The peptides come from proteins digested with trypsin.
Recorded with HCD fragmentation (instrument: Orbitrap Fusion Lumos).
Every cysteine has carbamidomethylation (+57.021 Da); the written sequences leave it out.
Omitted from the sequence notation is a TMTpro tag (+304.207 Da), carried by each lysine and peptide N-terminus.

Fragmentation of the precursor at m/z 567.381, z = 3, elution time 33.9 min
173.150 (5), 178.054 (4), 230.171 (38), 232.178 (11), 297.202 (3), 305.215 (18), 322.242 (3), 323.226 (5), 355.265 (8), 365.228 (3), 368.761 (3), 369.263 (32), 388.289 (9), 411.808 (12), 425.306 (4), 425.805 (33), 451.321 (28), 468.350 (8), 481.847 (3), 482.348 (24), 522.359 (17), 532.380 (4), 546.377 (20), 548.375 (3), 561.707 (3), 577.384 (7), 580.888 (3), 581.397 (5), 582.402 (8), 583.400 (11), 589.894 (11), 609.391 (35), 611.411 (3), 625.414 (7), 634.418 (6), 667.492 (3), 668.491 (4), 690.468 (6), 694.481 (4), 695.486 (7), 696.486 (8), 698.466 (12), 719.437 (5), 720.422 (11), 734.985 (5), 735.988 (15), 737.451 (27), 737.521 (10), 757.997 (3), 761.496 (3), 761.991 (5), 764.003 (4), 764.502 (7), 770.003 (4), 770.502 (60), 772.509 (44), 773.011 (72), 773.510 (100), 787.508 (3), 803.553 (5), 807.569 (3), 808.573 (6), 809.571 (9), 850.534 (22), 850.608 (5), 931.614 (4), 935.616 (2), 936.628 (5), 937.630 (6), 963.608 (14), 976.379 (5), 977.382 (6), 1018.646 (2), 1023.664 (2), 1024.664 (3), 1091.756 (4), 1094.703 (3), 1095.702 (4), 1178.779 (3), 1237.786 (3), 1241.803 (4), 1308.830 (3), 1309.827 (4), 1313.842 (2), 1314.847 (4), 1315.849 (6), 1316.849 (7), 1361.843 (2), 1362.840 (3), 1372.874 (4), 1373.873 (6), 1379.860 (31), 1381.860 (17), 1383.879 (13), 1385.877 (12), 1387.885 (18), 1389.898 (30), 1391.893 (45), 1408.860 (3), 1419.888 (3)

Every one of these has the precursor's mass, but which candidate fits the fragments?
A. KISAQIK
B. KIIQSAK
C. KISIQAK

Selected: B, KIIQSAK.

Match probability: 99%
Assignments:
305.215	intact tag
369.263	b1^2+
425.805	b2^2+
451.321	y1
482.348	b3^2+
522.359	y2
546.377	b4^2+
561.707	precursor-NH3^3+
580.888	b5-H2O^2+
589.894	b5^2+
609.391	y3
625.414	b6^2+
719.437	y4-H2O
720.422	y4-NH3
737.451	y4
737.521	b1
850.534	y5
850.608	b2
1091.756	b4
1178.779	b5